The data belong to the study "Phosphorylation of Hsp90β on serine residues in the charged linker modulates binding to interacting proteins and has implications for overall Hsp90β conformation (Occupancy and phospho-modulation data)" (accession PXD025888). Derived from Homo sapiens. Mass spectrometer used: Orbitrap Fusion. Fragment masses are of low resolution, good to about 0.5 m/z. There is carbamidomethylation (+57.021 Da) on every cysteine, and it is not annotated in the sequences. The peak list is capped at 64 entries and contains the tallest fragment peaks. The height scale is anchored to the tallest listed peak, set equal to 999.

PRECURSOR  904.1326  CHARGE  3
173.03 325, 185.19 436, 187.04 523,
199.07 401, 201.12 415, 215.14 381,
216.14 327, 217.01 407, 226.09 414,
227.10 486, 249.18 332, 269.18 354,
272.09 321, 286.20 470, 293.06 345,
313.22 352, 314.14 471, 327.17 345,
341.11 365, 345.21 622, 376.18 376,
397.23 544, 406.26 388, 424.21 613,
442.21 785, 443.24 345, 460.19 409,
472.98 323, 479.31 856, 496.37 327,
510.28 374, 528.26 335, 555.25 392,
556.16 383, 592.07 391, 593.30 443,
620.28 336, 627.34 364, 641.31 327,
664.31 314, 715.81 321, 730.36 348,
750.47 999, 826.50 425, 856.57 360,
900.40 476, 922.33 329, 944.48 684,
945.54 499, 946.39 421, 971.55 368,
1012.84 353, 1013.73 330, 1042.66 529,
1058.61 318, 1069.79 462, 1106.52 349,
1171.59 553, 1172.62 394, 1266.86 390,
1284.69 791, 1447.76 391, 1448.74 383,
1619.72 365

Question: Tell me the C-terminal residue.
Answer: Lysine, K.

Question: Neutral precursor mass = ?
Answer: Neutral mass = 3 × (m/z − 1.00728) = 2709.376 Da.

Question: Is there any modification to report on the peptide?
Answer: Yes, it has a heavy SILAC label on K24.

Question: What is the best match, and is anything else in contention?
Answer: {"EDNTLLYEITAYLEAAGIHNPLNK[Label:13C(6)15N(2)]": "99%"}

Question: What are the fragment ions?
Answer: y2 (269.18); y4 (479.31); y5 (593.30); y6 (730.36); y8 (900.40); y9 (971.55); y10 (1042.66); y11 (1171.59); y12 (1284.69); y13 (1447.76); y15 (1619.72); y19++ (1069.79); b4 (460.19); b3-H2O (341.11); b5-H2O (555.25); a2 (217.01); y11 isotope (1172.62); y13 isotope (1448.74)

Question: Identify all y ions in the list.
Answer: y2, y4, y5, y6, y8, y9, y10, y11, y12, y13, y15 and y19.

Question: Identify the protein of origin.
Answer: WASH complex subunit 5 (WASHC5, Q12768), residues 1005 to 1028.